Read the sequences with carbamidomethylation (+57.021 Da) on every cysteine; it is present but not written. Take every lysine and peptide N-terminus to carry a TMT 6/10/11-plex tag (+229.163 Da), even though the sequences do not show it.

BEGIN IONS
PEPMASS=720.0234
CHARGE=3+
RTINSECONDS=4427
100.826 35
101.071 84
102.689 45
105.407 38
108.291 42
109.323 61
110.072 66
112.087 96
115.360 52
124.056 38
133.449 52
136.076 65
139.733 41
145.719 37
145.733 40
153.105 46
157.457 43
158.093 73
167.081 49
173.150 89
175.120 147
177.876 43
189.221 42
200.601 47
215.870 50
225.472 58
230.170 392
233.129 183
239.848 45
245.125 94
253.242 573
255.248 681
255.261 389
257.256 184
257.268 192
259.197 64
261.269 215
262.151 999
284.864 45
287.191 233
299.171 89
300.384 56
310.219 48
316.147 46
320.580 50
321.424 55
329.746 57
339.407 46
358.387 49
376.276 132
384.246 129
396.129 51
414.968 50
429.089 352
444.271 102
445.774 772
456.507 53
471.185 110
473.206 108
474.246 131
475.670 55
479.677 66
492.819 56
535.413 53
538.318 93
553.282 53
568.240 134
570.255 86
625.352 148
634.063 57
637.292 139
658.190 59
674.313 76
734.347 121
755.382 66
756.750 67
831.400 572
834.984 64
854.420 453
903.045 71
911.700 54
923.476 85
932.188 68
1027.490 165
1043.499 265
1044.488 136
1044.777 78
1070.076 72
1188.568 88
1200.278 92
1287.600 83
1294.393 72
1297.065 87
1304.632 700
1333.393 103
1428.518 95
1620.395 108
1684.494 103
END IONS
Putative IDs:
1. GPPGSNDPYGRPPPYDSR, confident
Chemical formula: C92[13C]4H141N26[15N]O30
Calculated monoisotopic mass: 2157.0442 Da
Precursor error: +1.9 ppm
Explained intensity: 40%
Precursor neutral mass: 2157.048 Da
Stretches of unproven order: P3-G4, N6-D7, P8-R11, P14-D16
Marked peaks: 262.151: y2, 1304.632: y11, 831.400: y7, 854.420: b7, 230.170: cleaved tag, 287.191: b1, 1027.490: y9-17, 625.352: b5, 175.120: y1, 637.292: y5, 568.240: internal PPGSND, 474.246: internal PYGR, 384.246: b2, 734.347: y6, 471.185: internal PGSND, 473.206: internal PPYD, 112.087: immonium R-17, 245.125: y2-17, 538.318: b4, 570.255: internal PPPYD, 1287.600: y11-17, 158.093: y1-17, 136.076: immonium Y, 259.197: a1

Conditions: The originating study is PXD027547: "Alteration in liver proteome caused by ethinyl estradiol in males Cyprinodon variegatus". Sample: Cyprinodon variegatus. The sample: run type: fraction series; material: liver; sex: male; TMT mix: 5 ethinyl estradiol 100 ng/L pools and 5 solvent control (DMSO) pools; time: 7 days exposure. Proteins were proteolysed with trypsin. The measurements were made on LTQ Orbitrap Elite.